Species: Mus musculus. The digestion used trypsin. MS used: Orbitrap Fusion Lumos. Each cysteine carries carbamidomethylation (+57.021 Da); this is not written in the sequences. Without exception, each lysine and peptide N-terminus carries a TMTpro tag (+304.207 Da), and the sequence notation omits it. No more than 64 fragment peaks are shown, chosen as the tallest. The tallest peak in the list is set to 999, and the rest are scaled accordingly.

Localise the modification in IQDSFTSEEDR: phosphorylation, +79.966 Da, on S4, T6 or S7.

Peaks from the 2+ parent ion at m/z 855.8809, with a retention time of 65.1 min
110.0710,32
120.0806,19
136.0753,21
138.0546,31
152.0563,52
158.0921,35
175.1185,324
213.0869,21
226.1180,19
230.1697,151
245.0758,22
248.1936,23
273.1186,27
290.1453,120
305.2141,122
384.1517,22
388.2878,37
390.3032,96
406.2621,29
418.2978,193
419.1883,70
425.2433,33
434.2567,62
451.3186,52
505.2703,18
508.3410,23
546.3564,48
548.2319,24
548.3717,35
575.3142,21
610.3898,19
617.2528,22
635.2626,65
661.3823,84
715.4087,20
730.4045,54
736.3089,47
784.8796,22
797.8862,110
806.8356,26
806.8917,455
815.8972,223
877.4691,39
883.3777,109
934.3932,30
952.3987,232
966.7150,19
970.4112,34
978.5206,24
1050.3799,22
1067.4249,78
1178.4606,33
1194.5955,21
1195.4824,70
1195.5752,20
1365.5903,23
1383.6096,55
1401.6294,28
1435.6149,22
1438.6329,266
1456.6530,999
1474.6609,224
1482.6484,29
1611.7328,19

Evidence: y6 at 736.3089 and y7 at 883.3777. Fits S4. Does not fit T6. Judged by y5 at 635.2626, y6 at 736.3089 and y7 at 883.3777, the fit is to S4 and not to S7. IQDS[Phospho]FTSEEDR, with S4 as the site.

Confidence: 0.99
Explained peaks: 806.89 (parent-H3PO4 2+) | 175.12 (y1) | 952.40 (y8-H3PO4) | 418.30 (b1) | 305.21 (whole tag) | 290.15 (y2) | 883.38 (y7) | 390.30 (a1) | 661.38 (b3) | 1067.42 (y9-H3PO4) | 419.19 (y3) | 1195.48 (y10-H3PO4) | 635.26 (y5) | 730.40 (b4-H3PO4) | 546.36 (b2) | 736.31 (y6) | 877.47 (b5-H3PO4) | 158.09 (y1-NH3) | 273.12 (y2-NH3) | 548.23 (y4) | 978.52 (b6-H3PO4) | 617.25 (y5-H2O) | 1050.38 (y8) | 245.08 (internal-ED) | 1194.60 (b8-H3PO4) | 120.08 (imm(F))